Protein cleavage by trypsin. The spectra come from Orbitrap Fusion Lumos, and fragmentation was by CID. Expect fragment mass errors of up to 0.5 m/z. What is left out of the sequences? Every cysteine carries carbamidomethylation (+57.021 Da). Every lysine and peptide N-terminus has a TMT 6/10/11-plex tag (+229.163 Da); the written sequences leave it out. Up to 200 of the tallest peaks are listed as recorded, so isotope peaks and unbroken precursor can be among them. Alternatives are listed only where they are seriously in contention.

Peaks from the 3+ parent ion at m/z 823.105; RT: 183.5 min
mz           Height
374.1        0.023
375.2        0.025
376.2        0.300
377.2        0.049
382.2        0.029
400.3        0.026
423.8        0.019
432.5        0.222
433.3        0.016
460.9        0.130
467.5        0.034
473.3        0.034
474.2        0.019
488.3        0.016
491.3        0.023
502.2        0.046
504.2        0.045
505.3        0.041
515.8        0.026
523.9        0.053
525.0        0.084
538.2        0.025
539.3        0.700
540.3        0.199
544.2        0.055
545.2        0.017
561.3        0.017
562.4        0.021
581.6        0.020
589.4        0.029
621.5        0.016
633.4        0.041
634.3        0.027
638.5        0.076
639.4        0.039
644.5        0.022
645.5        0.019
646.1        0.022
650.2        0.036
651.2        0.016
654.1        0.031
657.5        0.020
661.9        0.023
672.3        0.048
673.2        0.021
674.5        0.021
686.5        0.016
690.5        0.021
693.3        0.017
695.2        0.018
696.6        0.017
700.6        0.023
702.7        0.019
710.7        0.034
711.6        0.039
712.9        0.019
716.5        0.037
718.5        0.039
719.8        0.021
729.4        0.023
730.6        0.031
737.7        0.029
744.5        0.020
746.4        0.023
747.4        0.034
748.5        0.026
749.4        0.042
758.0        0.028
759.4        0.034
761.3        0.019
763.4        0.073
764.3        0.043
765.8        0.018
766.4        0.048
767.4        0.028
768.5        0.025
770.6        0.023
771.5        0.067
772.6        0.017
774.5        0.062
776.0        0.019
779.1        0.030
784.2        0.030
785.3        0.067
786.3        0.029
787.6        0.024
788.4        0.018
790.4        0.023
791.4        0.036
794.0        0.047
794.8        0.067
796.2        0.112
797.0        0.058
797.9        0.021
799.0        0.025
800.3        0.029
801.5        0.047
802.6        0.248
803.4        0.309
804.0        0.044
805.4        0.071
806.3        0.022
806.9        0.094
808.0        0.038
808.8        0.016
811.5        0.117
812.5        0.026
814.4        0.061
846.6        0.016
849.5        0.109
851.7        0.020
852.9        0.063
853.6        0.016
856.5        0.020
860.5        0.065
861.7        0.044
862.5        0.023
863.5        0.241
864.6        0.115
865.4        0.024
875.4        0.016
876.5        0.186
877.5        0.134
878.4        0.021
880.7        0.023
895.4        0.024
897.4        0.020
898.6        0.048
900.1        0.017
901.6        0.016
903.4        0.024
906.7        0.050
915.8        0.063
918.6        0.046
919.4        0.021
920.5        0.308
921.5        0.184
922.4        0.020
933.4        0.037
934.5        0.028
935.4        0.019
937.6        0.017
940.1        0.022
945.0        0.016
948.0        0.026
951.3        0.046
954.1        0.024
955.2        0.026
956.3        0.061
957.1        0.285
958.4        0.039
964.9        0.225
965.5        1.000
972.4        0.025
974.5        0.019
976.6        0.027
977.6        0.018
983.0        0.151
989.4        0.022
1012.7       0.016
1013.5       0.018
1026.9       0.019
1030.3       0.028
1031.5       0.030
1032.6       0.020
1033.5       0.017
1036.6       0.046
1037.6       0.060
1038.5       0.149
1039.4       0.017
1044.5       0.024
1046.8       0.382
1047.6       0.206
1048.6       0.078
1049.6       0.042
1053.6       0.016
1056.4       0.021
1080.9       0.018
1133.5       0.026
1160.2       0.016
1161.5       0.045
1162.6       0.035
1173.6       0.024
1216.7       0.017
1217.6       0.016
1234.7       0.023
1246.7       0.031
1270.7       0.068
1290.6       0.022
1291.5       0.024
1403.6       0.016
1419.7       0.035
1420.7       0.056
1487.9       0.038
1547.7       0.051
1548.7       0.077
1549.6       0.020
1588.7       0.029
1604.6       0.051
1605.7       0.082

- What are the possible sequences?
  CM[Oxidation]ILIGIDEEQGPQVYK
Match confidence: high, 99%

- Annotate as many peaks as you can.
  376.2	y_1
377.2	y_1 isotope
432.5	y_5^2+
460.9	y_6^2+
525.0	y_7^2+
539.3	y_2
540.3	y_2 isotope
638.5	y_3
639.4	y_3 isotope
650.2	b_3
651.2	b_3 isotope
763.4	b_4
764.3	b_4 isotope
796.2	y_12^2+
803.4	b_12^2+
863.5	y_5
864.6	y_5 isotope
876.5	b_5
877.5	b_5 isotope
920.5	y_6
921.5	y_6 isotope
957.1	y_15-H2O^2+
964.9	b_15^2+
1046.8	b_16^2+
1161.5	b_8
1162.6	b_8 isotope
1290.6	b_9
1419.7	b_10